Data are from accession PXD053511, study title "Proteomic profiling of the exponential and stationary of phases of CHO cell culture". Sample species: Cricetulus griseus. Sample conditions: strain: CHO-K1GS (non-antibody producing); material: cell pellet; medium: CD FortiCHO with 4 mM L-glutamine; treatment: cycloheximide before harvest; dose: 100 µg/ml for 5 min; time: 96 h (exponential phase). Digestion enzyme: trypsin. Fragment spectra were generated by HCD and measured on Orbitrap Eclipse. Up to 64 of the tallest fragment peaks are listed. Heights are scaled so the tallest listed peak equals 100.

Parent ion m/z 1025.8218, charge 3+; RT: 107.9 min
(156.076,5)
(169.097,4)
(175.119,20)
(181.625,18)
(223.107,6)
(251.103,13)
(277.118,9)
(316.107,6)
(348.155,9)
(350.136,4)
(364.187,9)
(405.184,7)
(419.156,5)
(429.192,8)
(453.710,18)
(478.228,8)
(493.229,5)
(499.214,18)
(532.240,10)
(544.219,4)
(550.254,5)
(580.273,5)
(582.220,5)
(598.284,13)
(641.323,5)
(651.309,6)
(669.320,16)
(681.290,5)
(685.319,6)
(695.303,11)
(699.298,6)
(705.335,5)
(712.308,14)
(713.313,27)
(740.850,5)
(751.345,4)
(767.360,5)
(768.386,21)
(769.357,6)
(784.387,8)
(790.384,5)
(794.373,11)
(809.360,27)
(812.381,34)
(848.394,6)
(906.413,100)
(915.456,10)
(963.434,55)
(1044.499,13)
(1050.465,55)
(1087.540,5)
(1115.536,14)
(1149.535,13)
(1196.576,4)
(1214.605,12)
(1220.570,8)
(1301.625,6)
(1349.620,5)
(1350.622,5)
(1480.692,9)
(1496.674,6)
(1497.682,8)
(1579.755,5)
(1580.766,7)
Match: SYIEGYVPSQADVAVFEAVSGPPPADLC[Carbamidomethyl]H, 99%
Precursor mass error: +3.4 ppm
Bond coverage: 20 of 28
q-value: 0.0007
Measured neutral mass: 3074.444 Da
Cleavage: one end was not made by the enzyme
Peak annotations: 156.08 is y1 +H, 316.11 is y2 +C[Carbamidomethyl], 429.19 is y3 +L, 544.22 is y4 +D, 712.31 is y6 +PA, 809.36 is y7 +P, 405.18 is y7++, 906.41 is y8 +P, 453.71 is y8++, 963.43 is y9 +G, 1050.47 is y10 +S, 1149.54 is y11 +V, 1220.57 is y12 +A, 1349.62 is y13 +E, 1496.67 is y14 +F, 251.10 is b2 +SY, 364.19 is b3 +I, 493.23 is b4 +E, 550.25 is b5 +G, 713.31 is b6 +Y, 812.38 is b7 +V, 1480.69 is b14, 1579.76 is b15 +V, 532.24 is b5-H2O, 695.30 is b6-H2O, 794.37 is b7-H2O, 223.11 is a2, 685.32 is a6, 784.39 is a7, 169.10 is int. PA, 277.12 is int. FE, 348.16 is int. FEA, 350.14 is int. EGY, 478.23 is int. PPPAD, 499.21 is int. PSQAD, 598.28 is int. PSQADV, 1350.62 is y13 isotope, 1497.68 is y14 isotope, 1580.77 is b15 isotope